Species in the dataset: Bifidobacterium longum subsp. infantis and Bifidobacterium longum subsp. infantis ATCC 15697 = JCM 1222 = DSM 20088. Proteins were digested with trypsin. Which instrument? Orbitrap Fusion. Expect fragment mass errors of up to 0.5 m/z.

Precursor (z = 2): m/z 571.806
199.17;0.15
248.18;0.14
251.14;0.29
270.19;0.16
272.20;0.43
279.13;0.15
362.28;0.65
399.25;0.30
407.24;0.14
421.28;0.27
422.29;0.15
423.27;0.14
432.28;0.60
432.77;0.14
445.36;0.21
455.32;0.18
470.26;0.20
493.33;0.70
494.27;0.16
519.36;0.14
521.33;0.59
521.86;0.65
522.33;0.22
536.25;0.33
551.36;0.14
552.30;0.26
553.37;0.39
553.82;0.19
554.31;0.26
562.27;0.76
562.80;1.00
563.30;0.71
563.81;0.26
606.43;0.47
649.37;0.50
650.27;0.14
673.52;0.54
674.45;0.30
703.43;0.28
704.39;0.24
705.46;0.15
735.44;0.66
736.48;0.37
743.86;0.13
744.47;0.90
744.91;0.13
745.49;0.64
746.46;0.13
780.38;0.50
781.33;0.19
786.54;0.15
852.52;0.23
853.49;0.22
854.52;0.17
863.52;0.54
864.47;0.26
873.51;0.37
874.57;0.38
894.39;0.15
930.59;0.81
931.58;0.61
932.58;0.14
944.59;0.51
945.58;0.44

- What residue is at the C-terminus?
  It is lysine (K).

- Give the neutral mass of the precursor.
  With 1.00728 as the proton mass, (m/z − 1.00728) × 2 = 1141.597 Da.

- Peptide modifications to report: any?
  None to report.

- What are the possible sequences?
  TPAEAVENLAK (99%)

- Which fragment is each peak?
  {"y4": 445.36, "y6": 673.52, "y7": 744.47, "y8": 873.51, "y9": 944.59, "y10++": 521.33, "b2": 199.17, "b3": 270.19, "b4": 399.25, "b5": 470.26, "b6-H2O": 551.36, "p-H2O++": 562.80, "y6 isotope": 674.45}